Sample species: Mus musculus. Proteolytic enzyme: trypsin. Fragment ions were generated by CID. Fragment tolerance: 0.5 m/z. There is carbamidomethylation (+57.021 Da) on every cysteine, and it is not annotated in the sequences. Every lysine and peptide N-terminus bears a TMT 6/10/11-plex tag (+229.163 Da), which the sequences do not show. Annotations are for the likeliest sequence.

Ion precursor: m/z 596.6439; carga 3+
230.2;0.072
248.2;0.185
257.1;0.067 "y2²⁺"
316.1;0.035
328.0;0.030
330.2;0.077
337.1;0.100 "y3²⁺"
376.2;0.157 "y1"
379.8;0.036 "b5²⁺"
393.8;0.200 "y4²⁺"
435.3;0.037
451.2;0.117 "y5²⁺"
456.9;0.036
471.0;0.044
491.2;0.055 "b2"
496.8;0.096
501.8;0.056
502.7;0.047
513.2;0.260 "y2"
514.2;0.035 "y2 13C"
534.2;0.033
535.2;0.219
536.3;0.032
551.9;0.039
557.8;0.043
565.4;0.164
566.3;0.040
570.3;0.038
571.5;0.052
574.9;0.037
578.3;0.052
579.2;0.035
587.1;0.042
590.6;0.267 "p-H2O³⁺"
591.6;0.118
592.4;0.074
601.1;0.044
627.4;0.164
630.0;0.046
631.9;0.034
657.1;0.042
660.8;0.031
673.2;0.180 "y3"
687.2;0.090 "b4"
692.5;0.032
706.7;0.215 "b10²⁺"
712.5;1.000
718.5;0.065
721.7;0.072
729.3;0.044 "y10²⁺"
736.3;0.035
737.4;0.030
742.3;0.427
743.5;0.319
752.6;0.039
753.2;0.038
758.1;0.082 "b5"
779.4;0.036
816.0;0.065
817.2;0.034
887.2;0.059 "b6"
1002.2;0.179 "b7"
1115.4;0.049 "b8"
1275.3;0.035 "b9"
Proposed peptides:
#1 TCPVAEDICHK - 99%
PTMs: only the fixed ones | Elemental formula: C70[13C]8H128N18[15N]2O23S2 | Cleavages seen: 9 of 10 | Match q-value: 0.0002 | Protein: Small G protein signaling modulator 2 (Sgsm2, Q80U12) | Position in protein: 78-88 | Protein's organism: Mus musculus | Precursor neutral mass: 1786.910 Da